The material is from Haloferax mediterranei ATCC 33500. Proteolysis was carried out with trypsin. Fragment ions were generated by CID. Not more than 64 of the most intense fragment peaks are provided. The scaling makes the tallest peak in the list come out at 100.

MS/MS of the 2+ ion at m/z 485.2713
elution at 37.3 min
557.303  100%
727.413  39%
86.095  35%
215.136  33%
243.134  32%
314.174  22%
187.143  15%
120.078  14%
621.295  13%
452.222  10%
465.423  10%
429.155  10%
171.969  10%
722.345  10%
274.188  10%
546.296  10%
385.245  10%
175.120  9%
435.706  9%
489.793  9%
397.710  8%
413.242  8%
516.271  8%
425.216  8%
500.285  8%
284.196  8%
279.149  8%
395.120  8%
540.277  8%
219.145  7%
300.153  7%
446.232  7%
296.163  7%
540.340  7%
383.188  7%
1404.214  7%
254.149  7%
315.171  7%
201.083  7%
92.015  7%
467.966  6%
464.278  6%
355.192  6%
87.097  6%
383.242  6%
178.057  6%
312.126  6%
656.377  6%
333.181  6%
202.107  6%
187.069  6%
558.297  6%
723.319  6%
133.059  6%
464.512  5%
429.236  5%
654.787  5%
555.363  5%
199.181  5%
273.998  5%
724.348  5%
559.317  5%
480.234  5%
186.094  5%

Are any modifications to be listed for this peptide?
No, there is none to report.

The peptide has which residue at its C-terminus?
That is arginine (R).

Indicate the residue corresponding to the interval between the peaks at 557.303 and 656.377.
The residue mass of valine (V) is 99.068, which matches the gap of 99.074.

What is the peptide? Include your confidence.
1. LEAVPADVR: confident, 99%

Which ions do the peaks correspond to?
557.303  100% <y5>
727.413  39% <y7>
86.095  35% <imm L/I>
215.136  33% <a2>
243.134  32% <b2>
314.174  22% <b3>
187.143  15% <?>
120.078  14% <?>
621.295  13% <?>
452.222  10% <?>
465.423  10% <?>
429.155  10% <?>
171.969  10% <?>
722.345  10% <?>
274.188  10% <y2>
546.296  10% <?>
385.245  10% <a4>
175.120  9% <y1>
435.706  9% <?>
489.793  9% <?>
397.710  8% <?>
413.242  8% <b4>
516.271  8% <?>
425.216  8% <?>
500.285  8% <?>
284.196  8% <?>
279.149  8% <?>
395.120  8% <?>
540.277  8% <y5-17>
219.145  7% <?>
300.153  7% <?>
446.232  7% <?>
296.163  7% <b3-18>
540.340  7% <?>
383.188  7% <?>
1404.214  7% <?>
254.149  7% <?>
315.171  7% <?>
201.083  7% <?>
92.015  7% <?>
467.966  6% <?>
464.278  6% <?>
355.192  6% <?>
87.097  6% <imm L/I iso1>
383.242  6% <?>
178.057  6% <?>
312.126  6% <?>
656.377  6% <y6>
333.181  6% <?>
202.107  6% <?>
187.069  6% <?>
558.297  6% <?>
723.319  6% <?>
133.059  6% <?>
464.512  5% <?>
429.236  5% <?>
654.787  5% <?>
555.363  5% <?>
199.181  5% <?>
273.998  5% <?>
724.348  5% <?>
559.317  5% <?>
480.234  5% <?>
186.094  5% <?>

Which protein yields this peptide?
Uncharacterized protein (HFX_6397, I3RBA7), residues 78 to 86 (not unique: other genes encoding it, 1).

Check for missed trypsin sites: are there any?
No missed cleavages.